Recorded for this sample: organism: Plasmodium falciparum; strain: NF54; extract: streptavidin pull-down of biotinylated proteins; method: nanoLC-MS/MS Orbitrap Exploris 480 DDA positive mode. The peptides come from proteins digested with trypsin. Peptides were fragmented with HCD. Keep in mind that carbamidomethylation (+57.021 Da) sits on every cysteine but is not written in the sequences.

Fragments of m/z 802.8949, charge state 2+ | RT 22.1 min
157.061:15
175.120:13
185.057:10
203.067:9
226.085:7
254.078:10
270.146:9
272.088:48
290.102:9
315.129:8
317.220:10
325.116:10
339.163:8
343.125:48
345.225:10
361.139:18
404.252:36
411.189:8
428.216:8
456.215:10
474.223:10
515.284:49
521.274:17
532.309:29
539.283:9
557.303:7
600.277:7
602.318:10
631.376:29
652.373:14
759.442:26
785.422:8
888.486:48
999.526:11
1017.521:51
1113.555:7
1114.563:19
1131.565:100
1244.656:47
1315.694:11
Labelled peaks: 317.220 is y3; 404.252 is y4; 532.309 is y5; 631.376 is y6; 759.442 is y7; 888.486 is y8; 1017.521 is y9; 1131.565 is y10; 1244.656 is y11; 1315.694 is y12; 203.067 is b2; 290.102 is b3; 361.139 is b4; 474.223 is b5; 515.284 is y5-NH3; 999.526 is y9-H2O; 1113.555 is y10-H2O; 185.057 is b2-H2O; 272.088 is b3-H2O; 343.125 is b4-H2O; 456.215 is b5-H2O; 428.216 is int ALNE
Best candidate: N(+0.98)SSALNEEQVQSGIK [very strong]
Mods: deamidation on N1; Error: +3.9 ppm; Share of listed intensity explained: 77%; Bond coverage: 11 of 14; Order not fixed by the main ion series: N1-S2, G13-K15